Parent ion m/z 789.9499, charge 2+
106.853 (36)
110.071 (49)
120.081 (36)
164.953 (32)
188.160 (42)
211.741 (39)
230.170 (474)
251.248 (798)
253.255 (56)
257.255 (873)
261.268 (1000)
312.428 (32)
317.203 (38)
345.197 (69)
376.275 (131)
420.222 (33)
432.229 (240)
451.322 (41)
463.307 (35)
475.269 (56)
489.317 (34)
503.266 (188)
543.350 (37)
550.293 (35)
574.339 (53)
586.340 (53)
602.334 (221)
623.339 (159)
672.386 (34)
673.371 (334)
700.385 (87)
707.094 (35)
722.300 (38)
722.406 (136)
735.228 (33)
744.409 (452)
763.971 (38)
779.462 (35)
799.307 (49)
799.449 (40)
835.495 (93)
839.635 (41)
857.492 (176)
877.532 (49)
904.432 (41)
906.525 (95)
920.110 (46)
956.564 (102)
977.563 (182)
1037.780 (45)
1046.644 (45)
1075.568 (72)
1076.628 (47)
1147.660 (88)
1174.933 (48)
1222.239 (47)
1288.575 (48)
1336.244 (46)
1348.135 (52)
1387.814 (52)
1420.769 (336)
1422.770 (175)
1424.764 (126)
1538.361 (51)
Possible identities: {"(+229.16)-SDAVAAIVC(+57.02)SK(+229.16)": "99%"}
Mods: a TMT 6/10/11-plex tag on the N-terminus, carbamidomethylation on C9 and a TMT 6/10/11-plex tag on K11
Chemical formula: C62[13C]8H121N15[15N]2O21S
Monoisotopic mass: 1577.8853 Da
Precursor mass error: -0.0 ppm
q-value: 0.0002
Organism: Mytilus galloprovincialis
Neutral mass: 1577.885 Da
Peaks accounted for: 230.170 intact tag, 317.203 b1, 376.275 y1, 432.229 b2, 463.307 y2, 475.269 a3, 503.266 b3, 574.339 y9^2, 602.334 b4, 623.339 y3, 673.371 b5, 722.406 y4, 744.409 b6, 835.495 y5, 857.492 b7, 906.525 y6, 956.564 b8, 977.563 y7, 1076.628 y8, 1147.660 y9

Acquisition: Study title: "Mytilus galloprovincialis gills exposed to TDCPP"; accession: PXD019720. The sample originates from Mytilus galloprovincialis. Experimental condition: run type: fraction series; material: gills; mixed conditions: control, solvent control (acetone) and TDCPP 10 µg/L at 7 and 28 days; extract: high pH reversed-phase peptide fraction; fraction: fraction 6. Digestion protease: trypsin. Instrument: LTQ Orbitrap Elite.